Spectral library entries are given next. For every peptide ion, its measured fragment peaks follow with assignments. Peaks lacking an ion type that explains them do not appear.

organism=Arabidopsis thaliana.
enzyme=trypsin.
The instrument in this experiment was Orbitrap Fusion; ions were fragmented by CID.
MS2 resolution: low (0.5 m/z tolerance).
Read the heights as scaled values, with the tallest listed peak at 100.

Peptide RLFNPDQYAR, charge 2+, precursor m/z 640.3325
537.3	36	y4
538.3	5	y4 iso1
611.4	5	b5-NH3
628.4	5	b5
631.3	100	parent-H2O²⁺
731.4	4	y6-H2O
743.4	33	b6
871.6	3	b7
1034.5	3	b8
Conf.: 0.95

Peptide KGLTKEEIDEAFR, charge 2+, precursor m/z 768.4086
400.1	15	b4
522.4	29	y4
528.3	17	b5
637.2	20	y5
676.0	12	y11²⁺
750.7	100	y6
751.5	18	y6 iso1
759.4	83	parent-H2O²⁺
1008.5	61	y8
1009.5	15	y8 iso1
1014.4	26	b9
1136.6	29	y9
1237.6	12	y10
1361.7	12	b12
Conf.: 0.99